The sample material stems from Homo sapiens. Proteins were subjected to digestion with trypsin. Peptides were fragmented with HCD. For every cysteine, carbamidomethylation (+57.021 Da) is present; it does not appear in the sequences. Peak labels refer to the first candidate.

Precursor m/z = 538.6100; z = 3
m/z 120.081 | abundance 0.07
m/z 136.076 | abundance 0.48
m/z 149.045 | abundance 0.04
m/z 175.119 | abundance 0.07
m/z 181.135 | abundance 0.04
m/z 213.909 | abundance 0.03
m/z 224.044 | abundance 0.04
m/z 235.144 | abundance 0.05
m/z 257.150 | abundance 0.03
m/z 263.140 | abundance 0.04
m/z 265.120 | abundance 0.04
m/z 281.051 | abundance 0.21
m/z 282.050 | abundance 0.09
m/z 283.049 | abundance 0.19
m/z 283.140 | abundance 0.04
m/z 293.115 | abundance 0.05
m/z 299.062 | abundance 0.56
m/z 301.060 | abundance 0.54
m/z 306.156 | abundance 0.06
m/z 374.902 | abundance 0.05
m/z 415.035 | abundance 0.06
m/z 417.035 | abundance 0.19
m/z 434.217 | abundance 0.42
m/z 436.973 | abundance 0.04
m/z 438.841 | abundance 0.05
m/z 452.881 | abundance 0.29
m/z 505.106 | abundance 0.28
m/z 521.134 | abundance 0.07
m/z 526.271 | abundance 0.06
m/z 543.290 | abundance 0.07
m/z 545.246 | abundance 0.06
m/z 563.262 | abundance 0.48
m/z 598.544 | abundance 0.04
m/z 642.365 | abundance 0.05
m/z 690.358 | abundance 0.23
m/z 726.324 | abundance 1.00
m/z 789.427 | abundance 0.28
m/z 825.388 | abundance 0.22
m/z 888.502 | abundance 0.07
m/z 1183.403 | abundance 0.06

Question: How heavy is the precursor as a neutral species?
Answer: That works out to 1612.808 Da: (m/z − 1.00728) × 3.

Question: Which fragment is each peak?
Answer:
* 175.12 = y1 +R
* 306.16 = y2 +M
* 434.22 = y3 +Q
* 563.26 = y4 +E
* 726.32 = y5 +Y
* 825.39 = y6 +V
* 543.29 = b5
* 690.36 = b6 +F
* 789.43 = b7 +V
* 888.50 = b8 +V
* 545.25 = y4-H2O
* 526.27 = b5-NH3
* 235.14 = VY-CO internal
* 263.14 = VY internal
* 265.12 = YE-CO internal
* 283.14 = PNA internal
* 293.12 = YE internal
* 120.08 = immonium F
* 136.08 = immonium Y

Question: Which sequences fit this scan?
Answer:
- FPNALFVVYEQMR (confidence 0.99)

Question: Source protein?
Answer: tRNA wybutosine-synthesizing protein 4 (LCMT2, O60294), residues 210 to 222.

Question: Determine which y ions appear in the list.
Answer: y1, y2, y3, y4, y5 and y6.

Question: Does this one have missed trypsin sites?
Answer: Missed sites: 0.